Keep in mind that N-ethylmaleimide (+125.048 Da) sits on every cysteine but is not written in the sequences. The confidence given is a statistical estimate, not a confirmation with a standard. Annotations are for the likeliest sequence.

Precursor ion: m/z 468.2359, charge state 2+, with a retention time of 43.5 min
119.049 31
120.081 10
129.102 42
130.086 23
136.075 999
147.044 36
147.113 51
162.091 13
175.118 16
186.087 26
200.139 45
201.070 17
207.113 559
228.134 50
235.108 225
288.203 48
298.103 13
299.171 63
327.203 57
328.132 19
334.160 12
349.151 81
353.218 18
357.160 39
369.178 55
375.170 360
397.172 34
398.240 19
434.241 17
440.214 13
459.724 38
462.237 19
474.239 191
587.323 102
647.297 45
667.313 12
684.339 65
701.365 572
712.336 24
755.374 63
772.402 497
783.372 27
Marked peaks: 129.102 -> y1-H2O, 130.086 -> y1-NH3, 136.075 -> Imm-Y, 147.113 -> y1, 186.087 -> int AN, 200.139 -> int NL-CO, 207.113 -> a2, 228.134 -> int NL, 235.108 -> b2, 299.171 -> int ANL, 327.203 -> int NLV, 328.132 -> int VC, 349.151 -> b3, 357.160 -> y2-H2O, 375.170 -> y2, 398.240 -> int ANLV, 434.241 -> a4, 459.724 -> precursor-NH3++, 462.237 -> b4, 474.239 -> y3, 587.323 -> y4, 684.339 -> y5-NH3, 701.365 -> y5, 755.374 -> y6-NH3, 772.402 -> y6
Sequence: YANLVCK
Confidence: confident, 99%
Alternatives: none in contention
PTMs: only the fixed ones
Chemical formula: C42H66N10O12S
Theoretical neutral mass: 934.4582 Da
Error: -1.1 ppm
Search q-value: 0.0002
Order taken from the database: none

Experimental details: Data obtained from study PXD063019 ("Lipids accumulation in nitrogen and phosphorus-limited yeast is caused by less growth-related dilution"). The study covers Yarrowia lipolytica and Rhodotorula toruloides. Sample details: strain: IFO0880; material: cells; method: label-free data-dependent acquisition, Orbitrap Fusion Lumos. Peptides were produced with trypsin as the protease. Fragmentation mode: HCD.